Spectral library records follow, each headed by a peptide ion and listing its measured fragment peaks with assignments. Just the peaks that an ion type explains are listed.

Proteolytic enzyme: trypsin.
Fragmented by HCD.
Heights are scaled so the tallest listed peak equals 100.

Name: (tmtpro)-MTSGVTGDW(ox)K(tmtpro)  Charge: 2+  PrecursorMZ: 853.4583
653.395/100% [y2]
1053.522/87% [b8]
436.255/75% [b1]
451.320/71% [y1]
305.215/57% [cleaved tag]
780.425/53% [b5]
926.491/51% [y5]
825.443/40% [y4]
681.356/40% [b4]
537.303/31% [b2]
881.473/27% [b6]
1270.661/26% [y9]
408.260/25% [a1]
752.431/25% [a5]
624.335/20% [b3]
1082.582/18% [y7]
768.420/17% [y3]
1169.615/16% [y8]
844.453/13% [p-H2O^2]
1255.593/10% [b9]
938.496/9% [b7]
635.387/7% [y2-H2O]
1025.563/7% [y6]
1035.512/6% [b8-H2O]
596.339/6% [a3]
606.328/5% [b3-H2O]
Probability: 90%